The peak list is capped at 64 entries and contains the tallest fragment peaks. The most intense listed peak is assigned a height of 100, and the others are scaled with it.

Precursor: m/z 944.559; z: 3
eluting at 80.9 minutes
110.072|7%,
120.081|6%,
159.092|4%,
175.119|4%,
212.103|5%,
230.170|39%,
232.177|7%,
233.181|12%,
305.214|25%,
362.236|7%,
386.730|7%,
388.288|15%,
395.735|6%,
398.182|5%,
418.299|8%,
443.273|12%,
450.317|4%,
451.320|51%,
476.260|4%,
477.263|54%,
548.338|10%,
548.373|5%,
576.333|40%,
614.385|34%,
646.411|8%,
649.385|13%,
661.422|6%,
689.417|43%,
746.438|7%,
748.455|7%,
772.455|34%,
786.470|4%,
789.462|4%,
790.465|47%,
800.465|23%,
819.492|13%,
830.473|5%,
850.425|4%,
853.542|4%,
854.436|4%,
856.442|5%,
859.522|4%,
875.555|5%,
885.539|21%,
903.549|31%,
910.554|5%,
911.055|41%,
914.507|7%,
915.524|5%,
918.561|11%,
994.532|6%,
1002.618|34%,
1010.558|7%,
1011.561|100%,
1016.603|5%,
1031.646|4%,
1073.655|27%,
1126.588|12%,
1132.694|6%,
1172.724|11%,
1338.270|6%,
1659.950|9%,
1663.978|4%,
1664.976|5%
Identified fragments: Imm-W 159.092, internal PN 212.103, whole tag 305.214, b1 362.236, internal PNW 398.182, y1 451.320, b2 477.263, a3 548.338, b3 576.333, y2 614.385, internal TK[TMTpro]D 649.385, a4 661.422, b4 689.417, internal TK[TMTpro]DP 746.438, internal VTK[TMTpro]D 748.455, b5-H2O 772.455, b5 790.465, y3 800.465, y8++ 830.473, b11++ 853.542, a6 875.555, b6-H2O 885.539, b6 903.549, b12++ 911.055, y4 914.507, y10++ 915.524, y5-NH3 994.532, b7 1002.618, y5 1011.561, b14++ 1016.603, b8 1073.655, y6 1126.588, b9 1172.724, y8 1659.950
Peptide call: [TMTpro]-GDVLTIVAVTK[TMTpro]DPNWYK[TMTpro], 99%
Chemical formula: C113[13C]21H214N24[15N]6O35 | Intensity explained: 76% | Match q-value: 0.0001 | Protein's organism: Mus musculus | Precursor neutral mass: 2830.655 Da

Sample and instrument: Source species: Mus musculus. Recorded for this sample: run type: fraction series; material: liver; fraction: 15. The peptides come from proteins digested with trypsin. Acquisition: HCD on Orbitrap Exploris 480.